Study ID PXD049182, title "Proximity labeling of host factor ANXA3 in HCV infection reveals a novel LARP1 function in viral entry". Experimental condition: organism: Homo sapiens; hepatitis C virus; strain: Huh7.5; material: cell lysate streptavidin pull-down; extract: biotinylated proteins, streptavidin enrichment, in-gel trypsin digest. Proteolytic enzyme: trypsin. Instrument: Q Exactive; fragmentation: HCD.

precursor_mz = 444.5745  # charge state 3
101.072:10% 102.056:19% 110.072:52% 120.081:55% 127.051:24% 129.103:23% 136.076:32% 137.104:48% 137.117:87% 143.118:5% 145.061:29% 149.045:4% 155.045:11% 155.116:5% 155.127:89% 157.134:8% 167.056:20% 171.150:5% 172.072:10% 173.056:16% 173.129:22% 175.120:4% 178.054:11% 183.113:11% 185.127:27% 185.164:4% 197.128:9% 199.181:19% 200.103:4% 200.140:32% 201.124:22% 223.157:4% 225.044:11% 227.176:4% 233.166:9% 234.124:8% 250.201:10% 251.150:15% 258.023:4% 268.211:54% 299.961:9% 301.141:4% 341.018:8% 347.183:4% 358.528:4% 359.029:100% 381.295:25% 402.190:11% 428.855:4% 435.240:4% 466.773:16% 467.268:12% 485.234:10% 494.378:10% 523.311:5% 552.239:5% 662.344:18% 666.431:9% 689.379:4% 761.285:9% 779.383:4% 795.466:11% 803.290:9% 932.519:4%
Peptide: DGNLHEGDIILK[+8.0142]
Conf.: almost certain, 99%
Modifications: a heavy SILAC label on K12; Elemental formula: C51[13C]6H94N14[15N]2O20; Calculated mass: 1330.6972 Da; Share of listed intensity explained: 39%; Bonds covered: 9 of 11; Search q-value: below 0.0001; Measured neutral mass: 1330.702 Da
Fragment annotation: 102.056 (Imm-E); 110.072 (Imm-H); 137.117 (y1-H2O+); 145.061 (a2+); 155.045 (b2-H2O+); 155.127 (y1+); 173.056 (b2+); 250.201 (y2-H2O+); 268.211 (y2+); 381.295 (y3+); 466.773 (y8++); 494.378 (y4+); 523.311 (y9++); 666.431 (y6+); 795.466 (y7+); 932.519 (y8+)